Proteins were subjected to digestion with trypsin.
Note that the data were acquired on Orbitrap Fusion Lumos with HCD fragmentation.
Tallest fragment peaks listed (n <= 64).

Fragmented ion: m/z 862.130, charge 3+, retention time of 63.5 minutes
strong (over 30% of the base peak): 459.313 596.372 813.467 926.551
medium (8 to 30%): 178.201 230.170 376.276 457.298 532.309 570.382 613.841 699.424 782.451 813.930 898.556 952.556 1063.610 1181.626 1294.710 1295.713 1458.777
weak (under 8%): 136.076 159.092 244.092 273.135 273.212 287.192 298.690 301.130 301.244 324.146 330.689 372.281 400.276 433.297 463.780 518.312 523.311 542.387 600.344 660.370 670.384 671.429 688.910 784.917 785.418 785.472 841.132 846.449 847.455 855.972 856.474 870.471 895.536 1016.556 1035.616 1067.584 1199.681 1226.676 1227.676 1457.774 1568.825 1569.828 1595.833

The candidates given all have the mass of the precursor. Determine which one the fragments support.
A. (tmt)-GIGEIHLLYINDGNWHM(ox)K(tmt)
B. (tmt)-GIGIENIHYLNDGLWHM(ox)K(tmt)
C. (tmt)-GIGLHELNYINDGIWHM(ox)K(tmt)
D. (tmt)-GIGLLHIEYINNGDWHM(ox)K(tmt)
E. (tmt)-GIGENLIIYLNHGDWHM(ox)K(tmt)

Candidate B.

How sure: 0.99
Peak annotations: 813.467 b(6)+, 926.551 b(7)+, 596.372 y(3)-CH4SO+, 459.313 y(2)-CH4SO+, 699.424 b(5)+, 532.309 b(8)++, 898.556 a(7)+, 230.170 whole tag, 782.451 y(4)-CH4SO+, 376.276 y(1)+, 570.382 b(4)+, 952.556 y(6)-CH4SO+, 1063.610 b(8)+, 457.298 b(3)+, 1181.626 y(8)-CH4SO+, 613.841 b(9)++, 1295.713 y(9)-CH4SO+ 13C, 1294.710 y(9)-CH4SO+, 1458.777 y(10)-CH4SO+ 13C, 523.311 y(2)+, 298.690 y(3)-CH4SO++, 400.276 b(2)+, 785.472 a(6)+, 372.281 a(2)+, 542.387 a(4)+, 660.370 y(3)+, 1457.774 y(10)-CH4SO+, 301.130 int(HY), 287.192 b(1)+, 1067.584 y(7)-CH4SO+, 785.418 b(12)++ 13C, 273.135 int(HY-CO), 159.092 imm. W, 784.917 b(12)++, 1035.616 a(8)+, 1227.676 b(9)+ 13C, 847.455 y(4)+ 13C, 670.384 b(10)++, 846.449 y(4)+, 1569.828 b(12)+ 13C, 1226.676 b(9)+, 244.092 int(EN), 671.429 a(5)+, 136.076 imm. Y, 324.146 int(WH), 1016.556 y(6)+, 1568.825 b(12)+, 895.536 y(5)-CH4SO+, 330.689 y(3)++